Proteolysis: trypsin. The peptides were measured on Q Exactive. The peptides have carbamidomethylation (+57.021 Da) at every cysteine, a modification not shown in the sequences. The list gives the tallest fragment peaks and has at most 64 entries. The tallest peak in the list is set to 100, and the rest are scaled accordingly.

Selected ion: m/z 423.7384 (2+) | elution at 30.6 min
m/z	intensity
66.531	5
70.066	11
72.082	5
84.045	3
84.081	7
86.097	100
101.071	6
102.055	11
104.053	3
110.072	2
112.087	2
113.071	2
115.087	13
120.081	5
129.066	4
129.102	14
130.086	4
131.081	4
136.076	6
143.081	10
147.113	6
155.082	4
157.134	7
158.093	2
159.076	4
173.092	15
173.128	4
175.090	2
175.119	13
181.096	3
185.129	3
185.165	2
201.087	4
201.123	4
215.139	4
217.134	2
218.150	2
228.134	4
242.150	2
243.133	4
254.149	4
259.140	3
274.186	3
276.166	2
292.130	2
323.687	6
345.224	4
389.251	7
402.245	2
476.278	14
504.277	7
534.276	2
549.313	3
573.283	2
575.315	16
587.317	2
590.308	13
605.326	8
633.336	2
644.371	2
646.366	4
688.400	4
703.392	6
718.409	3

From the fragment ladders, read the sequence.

The 2+ precursor at m/z 423.7384 corresponds to a neutral mass of 845.462 Da.

y series, read from the C-terminus, starting from water plus a proton (19.018):
y1 175.119: +156.101 = R
y2 276.166: +101.047 = T
y3 389.251: +113.085 = L/I
y4 504.277: +115.026 = D
y5 575.315: +71.038 = A
y6 688.400: +113.085 = L/I
Gap between the last y ion and the whole peptide (MH+): 158.07 = possibly A + S, or G + T

The steps fix [158.07 Da]LADLTR, where a mass stands for residues that they leave open. Leu and Ile weigh the same, so both are written L.

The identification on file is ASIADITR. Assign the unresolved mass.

158.07 Da is AS, whose residues add up to 158.069.
Calculated mass 845.461 Da; observed 845.462 Da.

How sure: 98%
Explained peaks: 175.12: y1, 276.17: y2, 389.25: y3, 504.28: y4, 575.32: y5, 688.40: y6, 159.08: b2, 158.09: y1-17, 259.14: y2-17, 254.15: b3-18, 131.08: a2, 86.10: imm. L/I, 112.09: imm. R-17